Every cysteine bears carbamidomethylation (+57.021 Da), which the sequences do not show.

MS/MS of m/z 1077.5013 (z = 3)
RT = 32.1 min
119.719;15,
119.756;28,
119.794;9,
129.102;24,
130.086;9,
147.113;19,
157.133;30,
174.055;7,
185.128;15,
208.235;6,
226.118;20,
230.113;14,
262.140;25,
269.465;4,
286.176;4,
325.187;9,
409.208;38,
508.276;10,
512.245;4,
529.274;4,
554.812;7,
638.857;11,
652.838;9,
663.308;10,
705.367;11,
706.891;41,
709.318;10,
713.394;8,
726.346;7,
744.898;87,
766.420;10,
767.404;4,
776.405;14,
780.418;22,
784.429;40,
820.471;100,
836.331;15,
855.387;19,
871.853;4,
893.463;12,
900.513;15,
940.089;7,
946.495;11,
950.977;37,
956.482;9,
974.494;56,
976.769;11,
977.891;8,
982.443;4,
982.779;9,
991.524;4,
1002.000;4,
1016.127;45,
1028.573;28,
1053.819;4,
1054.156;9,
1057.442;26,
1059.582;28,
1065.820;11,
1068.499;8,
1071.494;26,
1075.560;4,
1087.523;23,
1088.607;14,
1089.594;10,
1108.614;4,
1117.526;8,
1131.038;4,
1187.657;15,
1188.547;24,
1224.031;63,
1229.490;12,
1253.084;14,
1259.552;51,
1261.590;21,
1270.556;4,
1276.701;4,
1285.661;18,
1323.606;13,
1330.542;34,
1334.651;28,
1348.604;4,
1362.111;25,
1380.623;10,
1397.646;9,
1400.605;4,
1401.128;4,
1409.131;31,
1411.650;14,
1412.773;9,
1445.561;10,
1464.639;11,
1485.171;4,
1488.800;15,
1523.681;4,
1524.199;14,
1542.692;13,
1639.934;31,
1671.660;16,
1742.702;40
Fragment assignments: 147.113 (y1 +K); 262.140 (y2 +D); 409.208 (y3 +F); 508.276 (y4 +V); 726.346 (y5 +W[+31.9898]); 855.387 (y6 +E); 1057.442 (y8 +SD); 1229.490 (y10 +GD); 1330.542 (y11 +T); 1445.561 (y12 +D); 1671.660 (y14 +PE); 836.331 (y14^2); 1742.702 (y15 +A); 871.853 (y15^2); 977.891 (y17^2 +PD); 1224.031 (y22^2); 1259.552 (y23^2 +A); 1323.606 (y24^2 +K); 1380.623 (y25^2 +N); 1409.131 (y26^2 +G); 982.443 (y27^3 +Q); 1523.681 (y28^2 +T); 1016.127 (y28^3); 1053.819 (y29^3 +I); 185.128 (b2 +AI); 286.176 (b3 +T); 713.394 (b7); 784.429 (b8 +A); 1108.614 (b11 +PAR); 554.812 (b11^2); 1276.701 (b13 +PA); 638.857 (b13^2); 1488.800 (b15 +PD); 744.898 (b15^2); 780.418 (b16^2 +A); 893.463 (b18^2 +PE); 950.977 (b19^2 +D); 1087.523 (b22^2 +TGD); 1131.038 (b23^2 +S); 1188.547 (b24^2 +D); 1253.084 (b25^2 +E); 1362.111 (b26^2 +W[+31.9898]); 1411.650 (b27^2 +V); 1485.171 (b28^2 +F); 1542.692 (b29^2 +D); 129.102 (y1-H2O); 130.086 (y1-NH3); 709.318 (y5-NH3); 1400.605 (y26-NH3^2); 1464.639 (y27-NH3^2); 766.420 (b8-H2O); 767.404 (b8-NH3); 1187.657 (b12-H2O); 157.133 (a2); 1071.494 (prec-H2O^3); 230.113 (int. TQ); 982.779 (y27^3 isotope); 1054.156 (y29^3 isotope)
Peptide matches:
1. AITQGNKAPARPAPDAPEDTGDSDEW[+31.9898]VFDK, 0.90
Modifications: dioxidation on W26
Formula: C138H208N38O52
Theoretical neutral mass: 3229.4800 Da
Precursor error: +0.6 ppm
Backbone bonds with an ion: 23 of 29
Organism: Homo sapiens
Precursor neutral mass: 3229.482 Da
Stretches of unproven order: P9-R11, P12-A13, P14-D15, P17-E18, G21-D22

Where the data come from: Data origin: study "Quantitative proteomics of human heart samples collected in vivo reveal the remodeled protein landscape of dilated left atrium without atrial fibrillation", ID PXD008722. The sample is from Homo sapiens. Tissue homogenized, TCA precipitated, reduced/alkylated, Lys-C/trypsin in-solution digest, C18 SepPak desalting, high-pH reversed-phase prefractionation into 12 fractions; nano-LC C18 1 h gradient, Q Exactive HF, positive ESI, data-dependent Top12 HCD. Sample details: material: right atrium biopsy; clinical group: mitral valve regurgitation; fraction: 7. Protease for the digest: trypsin. Fragmentation type: HCD.